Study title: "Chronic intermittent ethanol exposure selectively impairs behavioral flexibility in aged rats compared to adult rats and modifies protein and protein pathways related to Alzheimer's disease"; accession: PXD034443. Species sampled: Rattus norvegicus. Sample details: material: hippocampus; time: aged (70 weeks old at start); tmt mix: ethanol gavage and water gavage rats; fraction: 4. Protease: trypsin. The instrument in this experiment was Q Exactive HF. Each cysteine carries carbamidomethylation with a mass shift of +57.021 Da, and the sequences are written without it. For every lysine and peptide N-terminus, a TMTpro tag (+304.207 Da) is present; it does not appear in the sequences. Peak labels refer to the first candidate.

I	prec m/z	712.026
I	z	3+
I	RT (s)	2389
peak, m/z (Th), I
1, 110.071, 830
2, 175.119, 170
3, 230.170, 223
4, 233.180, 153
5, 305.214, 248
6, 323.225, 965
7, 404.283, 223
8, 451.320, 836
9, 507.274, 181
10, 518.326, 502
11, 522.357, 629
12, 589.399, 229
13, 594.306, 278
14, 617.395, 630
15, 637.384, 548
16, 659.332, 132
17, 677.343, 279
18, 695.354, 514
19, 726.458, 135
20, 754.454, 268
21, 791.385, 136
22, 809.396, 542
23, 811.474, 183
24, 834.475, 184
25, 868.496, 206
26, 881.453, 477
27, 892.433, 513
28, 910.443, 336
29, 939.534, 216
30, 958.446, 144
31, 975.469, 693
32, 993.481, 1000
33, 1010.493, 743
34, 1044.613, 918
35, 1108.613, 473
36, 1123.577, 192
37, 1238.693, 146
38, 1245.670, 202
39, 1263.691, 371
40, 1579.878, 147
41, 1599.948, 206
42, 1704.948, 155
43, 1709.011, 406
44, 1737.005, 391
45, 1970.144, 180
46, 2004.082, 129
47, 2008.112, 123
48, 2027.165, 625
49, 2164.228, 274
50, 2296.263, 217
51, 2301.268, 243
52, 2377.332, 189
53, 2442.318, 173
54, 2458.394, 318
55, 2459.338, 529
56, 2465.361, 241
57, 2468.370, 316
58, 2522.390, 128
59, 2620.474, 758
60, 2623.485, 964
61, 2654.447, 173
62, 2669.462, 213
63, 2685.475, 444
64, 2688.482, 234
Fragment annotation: 451.320: y1 +K | 522.357: y2 +A | 637.384: y3 +D | 881.453: y5 +DE | 1010.493: y6 +E | 1123.577: y7 +I | 507.274: b2 +SD | 594.306: b3 +S | 695.354: b4 +T | 809.396: b5 +N | 910.443: b6 +T | 677.343: b4-H2O | 791.385: b5-H2O | 892.433: b6-H2O | 993.481: b7-H2O | 305.214: whole tag
Possible peptides:
* SDSTNTTIEDEDAK, very strong, 99%
Mods: only the fixed ones | Formula: C75[13C]14H146N18[15N]4O37 | Calculated monoisotopic mass: 2133.0570 Da | Matched intensity: 32% | Backbone bonds with an ion: 11 of 13 | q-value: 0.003 | From protein: Calcium/calmodulin-dependent protein kinase type II subunit beta (Camk2b, P08413) | Residues: 395-408 | Organism: Rattus norvegicus | Neutral mass: 2133.056 Da | Peptide ends: one end was not made by the enzyme | Residues the ladder does not order: S1-D2, D10-E11